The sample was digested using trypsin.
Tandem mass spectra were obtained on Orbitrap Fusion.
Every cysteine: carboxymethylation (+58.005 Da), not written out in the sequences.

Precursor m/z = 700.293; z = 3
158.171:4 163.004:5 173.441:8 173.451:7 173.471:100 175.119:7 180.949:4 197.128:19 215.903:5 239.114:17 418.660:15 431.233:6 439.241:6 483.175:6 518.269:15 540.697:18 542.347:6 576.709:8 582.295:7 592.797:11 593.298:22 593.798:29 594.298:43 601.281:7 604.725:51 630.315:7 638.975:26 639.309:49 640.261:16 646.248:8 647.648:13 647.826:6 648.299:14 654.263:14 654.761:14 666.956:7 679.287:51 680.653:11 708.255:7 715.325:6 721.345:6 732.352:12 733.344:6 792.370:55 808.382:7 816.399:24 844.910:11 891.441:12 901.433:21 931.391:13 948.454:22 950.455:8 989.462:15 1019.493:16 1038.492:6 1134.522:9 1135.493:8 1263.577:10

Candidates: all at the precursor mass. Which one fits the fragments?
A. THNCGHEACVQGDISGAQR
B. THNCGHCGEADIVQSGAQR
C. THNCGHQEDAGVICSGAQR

Choose C, THNCGHQEDAGVICSGAQR.

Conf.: 0.99
Assignments:
m/z 792.370: y7
m/z 679.287: y6
m/z 604.725: b11^2
m/z 948.454: y9
m/z 540.697: b9^2
m/z 239.114: b2
m/z 1019.493: y10
m/z 518.269: y5
m/z 418.660: b7^2
m/z 654.761: b12^2+i
m/z 654.263: b12^2
m/z 891.441: y8
m/z 1263.577: y12
m/z 1134.522: y11
m/z 175.119: y1
m/z 708.255: b6
m/z 483.175: b8^2
m/z 431.233: y4